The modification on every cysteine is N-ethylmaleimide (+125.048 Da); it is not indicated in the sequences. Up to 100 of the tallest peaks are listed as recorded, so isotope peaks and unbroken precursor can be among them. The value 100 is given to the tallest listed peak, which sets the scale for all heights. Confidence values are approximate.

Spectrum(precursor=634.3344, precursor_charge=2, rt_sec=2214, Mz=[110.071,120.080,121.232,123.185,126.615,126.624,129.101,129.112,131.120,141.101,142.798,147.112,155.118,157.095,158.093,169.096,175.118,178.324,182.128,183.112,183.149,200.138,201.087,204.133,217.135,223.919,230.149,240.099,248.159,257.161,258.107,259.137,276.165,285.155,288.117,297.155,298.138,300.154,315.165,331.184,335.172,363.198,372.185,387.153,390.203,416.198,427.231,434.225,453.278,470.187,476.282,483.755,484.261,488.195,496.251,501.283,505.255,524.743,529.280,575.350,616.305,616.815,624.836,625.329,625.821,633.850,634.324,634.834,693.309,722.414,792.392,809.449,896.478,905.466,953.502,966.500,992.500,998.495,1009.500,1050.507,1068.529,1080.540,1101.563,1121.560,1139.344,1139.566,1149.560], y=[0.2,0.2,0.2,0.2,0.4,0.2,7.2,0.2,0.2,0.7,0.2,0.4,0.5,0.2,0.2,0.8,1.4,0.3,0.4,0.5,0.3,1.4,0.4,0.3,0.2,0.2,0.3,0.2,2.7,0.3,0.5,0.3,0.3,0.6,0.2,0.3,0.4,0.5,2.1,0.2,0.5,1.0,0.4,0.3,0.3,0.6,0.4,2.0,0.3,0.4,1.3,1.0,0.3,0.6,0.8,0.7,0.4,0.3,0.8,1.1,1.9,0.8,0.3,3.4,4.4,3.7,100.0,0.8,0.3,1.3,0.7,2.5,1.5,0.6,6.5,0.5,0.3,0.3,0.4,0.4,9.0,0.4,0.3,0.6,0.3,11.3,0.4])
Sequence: KADGSSFVLSTR (near certain)
Modifications: none
Elemental formula: C54H90N16O19
Mass error: -2.0 ppm
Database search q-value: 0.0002
Neutral mass: 1266.654 Da
Fragment assignments:
Imm-F: 120.080
Imm-R: 129.112
y1-NH3+: 158.093
y1+: 175.118
b2-H2O+: 182.128
b2-NH3+: 183.112
b2+: 200.138
y2-NH3+: 259.137
y2+: 276.165
b3-H2O+: 297.155
b3-NH3+: 298.138
b3+: 315.165
y3+: 363.198
b4+: 372.185
y4+: 476.282
y5+: 575.350
p-H2O++: 625.329
p-NH3++: 625.821
b7+: 693.309
y6+: 722.414
b8+: 792.392
y7+: 809.449
y8+: 896.478
b9+: 905.466
y9+: 953.502
b10+: 992.500
y10-H2O+: 1050.507
y10+: 1068.529
y11-H2O+: 1121.560
y11+: 1139.566

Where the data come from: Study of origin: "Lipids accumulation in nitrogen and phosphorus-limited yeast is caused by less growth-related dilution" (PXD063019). Organisms in this study: Yarrowia lipolytica and Rhodotorula toruloides. Sample details: strain: IFO0880; material: cells; method: label-free data-dependent acquisition, Orbitrap Fusion Lumos. Digestion: trypsin. MS/MS fragmentation: HCD.